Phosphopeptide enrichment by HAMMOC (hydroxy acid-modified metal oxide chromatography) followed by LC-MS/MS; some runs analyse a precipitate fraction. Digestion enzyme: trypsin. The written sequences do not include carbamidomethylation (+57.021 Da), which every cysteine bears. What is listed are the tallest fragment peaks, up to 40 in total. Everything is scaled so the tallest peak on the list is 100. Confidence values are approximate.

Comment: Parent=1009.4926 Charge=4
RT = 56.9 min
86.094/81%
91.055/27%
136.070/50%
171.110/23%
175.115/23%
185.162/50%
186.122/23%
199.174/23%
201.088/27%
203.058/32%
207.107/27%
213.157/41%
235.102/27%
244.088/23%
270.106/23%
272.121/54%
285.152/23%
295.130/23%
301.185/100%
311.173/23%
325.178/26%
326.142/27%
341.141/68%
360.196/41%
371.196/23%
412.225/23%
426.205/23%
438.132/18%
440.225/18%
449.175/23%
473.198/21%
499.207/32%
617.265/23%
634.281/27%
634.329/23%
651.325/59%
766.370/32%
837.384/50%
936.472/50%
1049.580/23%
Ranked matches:
#1 LVAEAACAEGETIHNM[Oxidation]PGGVDSDQVYAALLVADQYGQR | 60%
Ions assigned: 86.094 immonium L/I, 175.115 y1, 185.162 a2, 213.157 b2, 272.121 int AEA, 311.173 int PGGV, 360.196 y3, 371.196 int VAEA, 634.281 y5-NH3, 651.325 y5, 766.370 y6, 837.384 y7, 936.472 y8